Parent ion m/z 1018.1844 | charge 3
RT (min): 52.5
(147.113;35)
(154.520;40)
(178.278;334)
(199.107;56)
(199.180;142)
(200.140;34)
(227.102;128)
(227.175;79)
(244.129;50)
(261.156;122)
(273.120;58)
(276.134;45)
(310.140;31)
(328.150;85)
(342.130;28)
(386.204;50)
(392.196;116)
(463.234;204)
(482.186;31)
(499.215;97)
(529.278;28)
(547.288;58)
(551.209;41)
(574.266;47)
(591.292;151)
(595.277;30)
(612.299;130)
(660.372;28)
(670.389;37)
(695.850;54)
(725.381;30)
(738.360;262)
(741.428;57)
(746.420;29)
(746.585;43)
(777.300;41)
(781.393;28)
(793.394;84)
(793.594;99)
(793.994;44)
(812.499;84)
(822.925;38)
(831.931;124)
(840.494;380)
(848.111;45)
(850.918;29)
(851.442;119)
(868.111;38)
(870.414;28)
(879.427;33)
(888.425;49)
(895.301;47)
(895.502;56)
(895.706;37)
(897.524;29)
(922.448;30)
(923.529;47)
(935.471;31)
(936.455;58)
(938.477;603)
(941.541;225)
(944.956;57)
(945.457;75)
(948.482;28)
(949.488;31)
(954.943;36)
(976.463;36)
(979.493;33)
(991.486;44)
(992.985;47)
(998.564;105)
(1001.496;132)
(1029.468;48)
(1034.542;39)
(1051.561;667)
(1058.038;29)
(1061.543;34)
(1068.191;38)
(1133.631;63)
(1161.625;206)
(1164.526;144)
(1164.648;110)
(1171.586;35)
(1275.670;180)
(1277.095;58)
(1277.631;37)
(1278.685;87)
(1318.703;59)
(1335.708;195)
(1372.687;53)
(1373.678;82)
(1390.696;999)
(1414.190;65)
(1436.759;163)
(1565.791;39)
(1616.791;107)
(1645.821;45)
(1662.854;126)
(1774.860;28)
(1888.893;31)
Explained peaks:
147.113 → y1 +K
261.156 → y2 +N
392.196 → y3 +M
463.234 → y4 +A
591.292 → y5 +Q
738.360 → y6 +F
851.442 → y7 +L
938.477 → y8 +S
1051.561 → y9 +I
1164.648 → y10 +I
1278.685 → y11 +N
1335.708 → y12 +G
1436.759 → y13 +T
1565.791 → y14 +E
1662.854 → y15 +P
831.931 → y15^2
227.175 → b2 +LL
670.389 → b6
741.428 → b7 +A
840.494 → b8 +V
941.541 → b9 +T
998.564 → b10 +G
1161.625 → b11 +Y
1275.670 → b12 +N
1390.696 → b13 +D
695.850 → b13^2
1616.791 → b15 +PE
1774.860 → b17 +TG
1888.893 → b18 +N
944.956 → b18^2
1001.496 → b19^2 +I
1058.038 → b20^2 +I
244.129 → y2-NH3
574.266 → y5-NH3
1034.542 → y9-NH3
1645.821 → y15-NH3
822.925 → y15-H2O^2
923.529 → b9-H2O
1372.687 → b13-H2O
1373.678 → b13-NH3
850.918 → b16-NH3^2
879.427 → b17-NH3^2
992.985 → b19-NH3^2
199.180 → a2
812.499 → a8
1133.631 → a11
199.107 → int. PE-CO
227.102 → int. PE
273.120 → int. TGN
276.134 → int. FQ
310.140 → int. PET-H2O
328.150 → int. PET
342.130 → int. DPE
386.204 → int. TGNI
499.215 → int. PETGN
612.299 → int. PETGNI
945.457 → b18^2 13C
Ranking:
- LLSAERAVTGYNDPETGNIISLFQAMNK: 99%
Modifications: none
Error: -0.7 ppm
Cleavages seen: 23 of 27
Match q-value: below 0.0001
Observed mass: 3051.531 Da
Order not fixed by the main ion series: S3-R6

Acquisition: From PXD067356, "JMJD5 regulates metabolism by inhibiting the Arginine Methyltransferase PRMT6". The study's record names Homo sapiens and Mus musculus. The study asks how the dioxygenase JMJD5 acts on its targets and identifies arginine hydroxylation of ISY1, which then inhibits PRMT6. These runs analyse ISY1 in the presence of wild-type or catalytically dead JMJD5, in triplicate, presumably to detect the JMJD5-dependent hydroxylation. Digest: trypsin. Instrument: Orbitrap Fusion Lumos; fragmentation: HCD.